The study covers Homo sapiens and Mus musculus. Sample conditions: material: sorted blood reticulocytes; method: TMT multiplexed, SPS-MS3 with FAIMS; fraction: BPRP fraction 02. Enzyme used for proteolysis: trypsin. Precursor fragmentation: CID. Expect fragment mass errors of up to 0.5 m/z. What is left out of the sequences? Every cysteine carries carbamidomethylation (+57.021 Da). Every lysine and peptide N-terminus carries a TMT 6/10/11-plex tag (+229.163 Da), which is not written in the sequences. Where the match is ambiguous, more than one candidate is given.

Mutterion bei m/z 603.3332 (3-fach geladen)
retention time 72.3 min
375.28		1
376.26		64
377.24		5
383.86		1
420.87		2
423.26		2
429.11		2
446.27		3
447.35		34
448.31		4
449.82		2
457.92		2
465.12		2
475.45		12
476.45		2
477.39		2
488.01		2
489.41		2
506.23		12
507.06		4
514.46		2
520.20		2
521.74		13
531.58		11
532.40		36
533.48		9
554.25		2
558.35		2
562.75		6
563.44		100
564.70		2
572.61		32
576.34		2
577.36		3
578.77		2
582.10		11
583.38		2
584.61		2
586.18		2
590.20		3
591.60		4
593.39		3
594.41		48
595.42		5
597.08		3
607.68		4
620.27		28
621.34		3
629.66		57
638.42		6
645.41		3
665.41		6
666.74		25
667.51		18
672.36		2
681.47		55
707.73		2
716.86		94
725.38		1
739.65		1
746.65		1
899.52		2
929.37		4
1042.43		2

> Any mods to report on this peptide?
Negative.

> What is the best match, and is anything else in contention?
CVMPPDLTAFAK
P(correct): 99%

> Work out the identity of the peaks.
y1: 376.26
y1 M+1: 377.24
y2: 447.35
y2 M+1: 448.31
b6²⁺: 465.12
b7²⁺: 521.74
b8-H2O²⁺: 563.44
b8²⁺: 572.61
y3-NH3: 577.36
y3: 594.41
y3 M+1: 595.42
b3: 620.27
b3 M+1: 621.34
y4: 665.41
b10-H2O²⁺: 672.36
b10²⁺: 681.47
b11²⁺: 716.86
b6: 929.37

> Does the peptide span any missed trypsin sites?
The peptide contains none.